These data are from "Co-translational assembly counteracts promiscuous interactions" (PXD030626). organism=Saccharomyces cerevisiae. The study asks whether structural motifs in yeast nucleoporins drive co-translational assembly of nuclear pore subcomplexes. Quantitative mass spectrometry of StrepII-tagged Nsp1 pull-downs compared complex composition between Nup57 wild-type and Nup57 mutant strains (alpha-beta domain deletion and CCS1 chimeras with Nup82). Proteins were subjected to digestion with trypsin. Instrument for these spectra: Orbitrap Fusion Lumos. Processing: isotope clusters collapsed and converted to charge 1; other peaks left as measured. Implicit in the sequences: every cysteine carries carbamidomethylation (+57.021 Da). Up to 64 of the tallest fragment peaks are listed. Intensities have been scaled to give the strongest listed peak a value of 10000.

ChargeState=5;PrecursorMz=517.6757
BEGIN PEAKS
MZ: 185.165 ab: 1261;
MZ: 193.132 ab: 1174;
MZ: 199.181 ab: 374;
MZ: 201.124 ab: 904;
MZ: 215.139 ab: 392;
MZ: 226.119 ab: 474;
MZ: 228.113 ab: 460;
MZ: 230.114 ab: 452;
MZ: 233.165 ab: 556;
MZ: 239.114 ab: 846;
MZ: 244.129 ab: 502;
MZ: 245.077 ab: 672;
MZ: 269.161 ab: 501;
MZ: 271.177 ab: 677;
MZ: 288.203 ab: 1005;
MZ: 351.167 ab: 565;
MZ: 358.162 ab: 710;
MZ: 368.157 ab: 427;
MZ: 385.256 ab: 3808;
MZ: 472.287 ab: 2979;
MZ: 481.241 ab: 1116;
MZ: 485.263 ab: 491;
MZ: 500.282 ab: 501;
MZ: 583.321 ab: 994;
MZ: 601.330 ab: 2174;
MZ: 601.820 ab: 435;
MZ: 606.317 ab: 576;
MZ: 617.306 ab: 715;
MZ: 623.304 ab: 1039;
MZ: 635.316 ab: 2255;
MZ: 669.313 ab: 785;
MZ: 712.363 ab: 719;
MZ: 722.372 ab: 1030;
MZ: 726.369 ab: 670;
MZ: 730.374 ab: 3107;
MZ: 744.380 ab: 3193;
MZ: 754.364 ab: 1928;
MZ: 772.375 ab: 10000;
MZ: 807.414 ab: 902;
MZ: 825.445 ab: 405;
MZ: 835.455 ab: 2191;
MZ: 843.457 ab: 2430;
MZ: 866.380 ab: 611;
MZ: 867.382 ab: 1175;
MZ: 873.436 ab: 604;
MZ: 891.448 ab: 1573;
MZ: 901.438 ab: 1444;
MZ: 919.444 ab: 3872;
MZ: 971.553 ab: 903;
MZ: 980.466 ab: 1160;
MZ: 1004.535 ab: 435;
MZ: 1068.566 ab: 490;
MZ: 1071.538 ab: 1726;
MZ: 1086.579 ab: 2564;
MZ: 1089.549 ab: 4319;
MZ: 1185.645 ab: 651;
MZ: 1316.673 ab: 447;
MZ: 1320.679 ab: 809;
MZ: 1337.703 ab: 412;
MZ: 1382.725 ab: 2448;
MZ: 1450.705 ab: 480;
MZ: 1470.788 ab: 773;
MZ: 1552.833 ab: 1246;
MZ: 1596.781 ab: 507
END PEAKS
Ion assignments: 288.203 is y2 +LR | 385.256 is y3 +P | 193.132 is y3^2+ | 472.287 is y4 +S | 601.330 is y5 +E | 730.374 is y6 +E | 843.457 is y7 +L | 971.553 is y8 +K | 1086.579 is y9 +D | 1185.645 is y10 +V | 1382.725 is y12 +NT[Dehydrated] | 1552.833 is y14 +GL | 239.114 is b2 +HT | 368.157 is b3 +E | 481.241 is b4 +L | 635.316 is b6 +PG | 772.375 is b7 +H | 919.444 is b8 +F | 1089.549 is b10 +IG | 601.820 is b11^2+ +L | 1316.673 is b12 +N | 807.414 is b15^2+ +T[Dehydrated]VD | 271.177 is y2-17 | 583.321 is y5-18 | 712.363 is y6-18 | 825.445 is y7-18 | 1068.566 is y9-18 | 617.306 is b6-18 | 754.364 is b7-18 | 901.438 is b8-18 | 1071.538 is b10-18 | 1596.781 is b15-17 | 744.380 is a7 | 891.448 is a8 | 244.129 is int DK
Sequence: HTELPGHFIGLNT[Dehydrated]VDKLEESPLR
Probability: 85%
Formula: C116H182N32O35; Theoretical neutral mass: 2583.3445 Da; Error: -0.9 ppm; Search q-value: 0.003; From protein: Acetyl-CoA carboxylase (ACC1, Q00955)